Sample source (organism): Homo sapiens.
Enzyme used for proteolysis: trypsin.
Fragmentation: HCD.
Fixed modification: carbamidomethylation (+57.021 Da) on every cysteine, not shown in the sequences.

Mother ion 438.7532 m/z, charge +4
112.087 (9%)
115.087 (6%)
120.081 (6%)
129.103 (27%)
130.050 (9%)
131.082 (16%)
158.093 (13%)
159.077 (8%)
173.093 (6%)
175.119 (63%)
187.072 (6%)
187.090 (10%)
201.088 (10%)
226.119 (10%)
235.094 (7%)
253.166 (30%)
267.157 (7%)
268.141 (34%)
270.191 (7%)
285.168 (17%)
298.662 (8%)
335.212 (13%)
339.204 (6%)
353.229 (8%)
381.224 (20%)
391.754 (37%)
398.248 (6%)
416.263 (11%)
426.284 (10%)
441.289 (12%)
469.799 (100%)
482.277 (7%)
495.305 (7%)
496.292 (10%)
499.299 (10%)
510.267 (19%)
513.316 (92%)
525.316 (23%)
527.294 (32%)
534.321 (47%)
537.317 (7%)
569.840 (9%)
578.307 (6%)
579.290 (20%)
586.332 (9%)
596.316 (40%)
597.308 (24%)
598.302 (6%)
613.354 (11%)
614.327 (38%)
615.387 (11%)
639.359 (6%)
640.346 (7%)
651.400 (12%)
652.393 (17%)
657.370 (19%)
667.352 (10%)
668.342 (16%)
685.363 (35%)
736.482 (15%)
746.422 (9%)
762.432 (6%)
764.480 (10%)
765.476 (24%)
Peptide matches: {"QRLESAEGVLRPGAIR": "confident"}
Modified residues: none | Molecular formula: C74H130N26O23 | Calculated mass: 1750.9802 Da | Mass error: +2.0 ppm | Intensity explained: 78% | Order not fixed by the main ion series: Q1-R2, G13-I15
Marked peaks:
ion	m/z
immonium R-NH3	112.087
int. SA-CO	131.082
y1-NH3	158.093
int. SA	159.077
int. AE-CO	173.093
y1	175.119
int. EG	187.072
int. AE	201.088
int. PGA	226.119
b2-H2O	267.157
b2-NH3	268.141
y2-H2O	270.191
b2	285.168
b5-H2O++	298.662
y6++	335.212
int. PGAI	339.204
b3-NH3	381.224
y7++	391.754
b3	398.248
y4	416.263
int. GVLR	426.284
y8++	441.289
y9++	469.799
y5-NH3	496.292
a4	499.299
b4-NH3	510.267
y5	513.316
y10-H2O++	525.316
b4	527.294
y10++	534.321
y11++	569.840
a5	586.332
b5-H2O	596.316
y12++	613.354
b5	614.327
y6-NH3	652.393
a6	657.370
b6-H2O	667.352
b6-NH3	668.342
b6	685.363
y7-NH3	765.476